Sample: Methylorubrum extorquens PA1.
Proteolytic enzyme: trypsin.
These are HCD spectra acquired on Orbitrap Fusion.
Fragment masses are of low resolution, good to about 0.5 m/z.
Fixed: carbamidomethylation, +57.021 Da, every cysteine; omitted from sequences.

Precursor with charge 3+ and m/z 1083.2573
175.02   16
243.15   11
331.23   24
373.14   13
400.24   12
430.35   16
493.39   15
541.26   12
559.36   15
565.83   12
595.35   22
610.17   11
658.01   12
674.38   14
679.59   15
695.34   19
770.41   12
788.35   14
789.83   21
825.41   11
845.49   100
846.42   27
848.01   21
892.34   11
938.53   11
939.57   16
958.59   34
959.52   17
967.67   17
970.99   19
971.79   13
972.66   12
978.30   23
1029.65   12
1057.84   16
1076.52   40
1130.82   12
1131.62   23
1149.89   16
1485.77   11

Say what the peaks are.
y_1 (175.02), y_3 (331.23), y_4 (430.35), y_5 (559.36), y_6 (674.38), y_7 (788.35), y_8 (845.49), y_9 (958.59), y_10 (1029.65), y_11++ (565.83), y_13++ (658.01), y_15 (1485.77), b_2 (243.15), b_6 (679.59), b_16++ (825.41), b_19++ (967.67), y_5-H2O (541.26), y_7-H2O (770.41), y_22-H2O++ (1076.52), y_8 13C (846.42), y_9 13C (959.52)

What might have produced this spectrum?
ELPIIIKGDVQGSVEAINGALTALGNDEVGVR
Confidence: 99%

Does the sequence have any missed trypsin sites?
1, C-terminal to K7.